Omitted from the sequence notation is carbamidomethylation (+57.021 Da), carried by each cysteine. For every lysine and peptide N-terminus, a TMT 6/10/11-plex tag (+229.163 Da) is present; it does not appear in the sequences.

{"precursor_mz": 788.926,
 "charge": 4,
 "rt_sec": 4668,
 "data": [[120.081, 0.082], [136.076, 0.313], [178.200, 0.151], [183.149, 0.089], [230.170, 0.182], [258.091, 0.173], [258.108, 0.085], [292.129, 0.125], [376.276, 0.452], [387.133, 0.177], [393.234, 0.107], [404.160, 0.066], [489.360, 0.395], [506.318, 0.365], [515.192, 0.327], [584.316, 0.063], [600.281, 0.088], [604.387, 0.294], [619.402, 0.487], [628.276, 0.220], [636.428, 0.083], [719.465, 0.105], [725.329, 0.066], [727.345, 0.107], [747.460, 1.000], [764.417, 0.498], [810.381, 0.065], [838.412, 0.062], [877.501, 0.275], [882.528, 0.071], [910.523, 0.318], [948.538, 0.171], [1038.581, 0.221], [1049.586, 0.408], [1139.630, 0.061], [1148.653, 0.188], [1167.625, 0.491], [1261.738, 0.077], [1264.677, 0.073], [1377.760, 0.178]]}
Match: YLLQYQEPIPCEQLVTALCDIK
Estimated confidence: 0.99
Alternative assignments: none found
PTMs: only the fixed ones
Backbone bonds with an ion: 18 of 21
Organism: Mus musculus
Order not fixed by the main ion series: P10-Q13
Peaks accounted for: 376.276 -> y1 +K, 489.360 -> y2 +I, 604.387 -> y3 +D, 764.417 -> y4 +C, 877.501 -> y5 +L, 948.538 -> y6 +A, 1049.586 -> y7 +T, 1148.653 -> y8 +V, 1261.738 -> y9 +L, 393.234 -> b1 +Y, 506.318 -> b2 +L, 619.402 -> b3 +L, 747.460 -> b4 +Q, 910.523 -> b5 +Y, 1038.581 -> b6 +Q, 1167.625 -> b7 +E, 1264.677 -> b8 +P, 1377.760 -> b9 +I, 719.465 -> a4, 882.528 -> a5, 1139.630 -> a7, 258.091 -> int. PC, 258.108 -> int. QE, 292.129 -> int. QY, 387.133 -> int. PCE, 515.192 -> int. PCEQ, 628.276 -> int. PCEQL, 725.329 -> int. PIPCEQ, 727.345 -> int. PCEQLV, 136.076 -> Y immonium, 230.170 -> cleaved tag

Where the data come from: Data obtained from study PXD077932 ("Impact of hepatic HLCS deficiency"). The sample derives from Mus musculus. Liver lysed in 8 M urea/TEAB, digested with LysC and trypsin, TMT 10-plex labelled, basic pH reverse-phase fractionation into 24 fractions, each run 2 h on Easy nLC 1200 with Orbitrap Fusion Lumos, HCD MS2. Recorded for this sample: run type: fraction series; material: liver; genotype: Hlcs floxed; time: 24 h fasted; tmt mix: eGFP-injected control and iCre-injected Hlcs liver knockout; fraction: 9. Cleaved with trypsin. Mass spectrometer Orbitrap Fusion Lumos, fragmentation HCD.